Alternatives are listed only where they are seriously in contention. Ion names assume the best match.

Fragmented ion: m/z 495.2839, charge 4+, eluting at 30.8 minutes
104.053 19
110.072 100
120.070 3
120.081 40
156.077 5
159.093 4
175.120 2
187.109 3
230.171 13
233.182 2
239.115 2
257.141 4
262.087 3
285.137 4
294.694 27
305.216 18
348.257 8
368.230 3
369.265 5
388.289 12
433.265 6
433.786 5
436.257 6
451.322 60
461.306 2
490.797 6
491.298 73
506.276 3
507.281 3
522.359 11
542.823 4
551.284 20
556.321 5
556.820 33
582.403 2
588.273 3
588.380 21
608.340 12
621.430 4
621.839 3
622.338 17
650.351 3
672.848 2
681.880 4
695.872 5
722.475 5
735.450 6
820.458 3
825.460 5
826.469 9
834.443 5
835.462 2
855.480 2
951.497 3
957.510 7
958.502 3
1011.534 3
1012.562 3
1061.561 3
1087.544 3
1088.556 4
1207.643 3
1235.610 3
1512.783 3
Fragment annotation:
451.322 y1
588.380 y2
294.694 y2(2+)
735.450 y3
368.230 y3(2+)
369.265 b1(2+)
433.786 b2(2+)
491.298 b3(2+)
556.820 b4(2+)
622.338 b5(2+)
695.872 b6(2+)
257.141 int(FH-28)
285.137 int(FH)
104.053 immonium M
110.072 immonium H
120.081 immonium F
305.216 tag ion
Peptide matches:
#1 (+304.21)-K(+304.21)EDMMFHK(+304.21) (confidence 99%)
Precursor error: +3.4 ppm | Share of listed intensity explained: 66% | Backbone bonds with an ion: 7 of 7 | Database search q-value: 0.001 | Precursor neutral mass: 1977.106 Da

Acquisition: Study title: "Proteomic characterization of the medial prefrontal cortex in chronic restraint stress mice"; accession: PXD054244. The sample analysed here came from Mus musculus. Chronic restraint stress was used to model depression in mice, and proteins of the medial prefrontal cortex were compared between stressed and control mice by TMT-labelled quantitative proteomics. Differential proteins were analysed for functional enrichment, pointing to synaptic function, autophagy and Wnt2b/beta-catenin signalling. Digested with trypsin. The measurements were made on Orbitrap Fusion Lumos.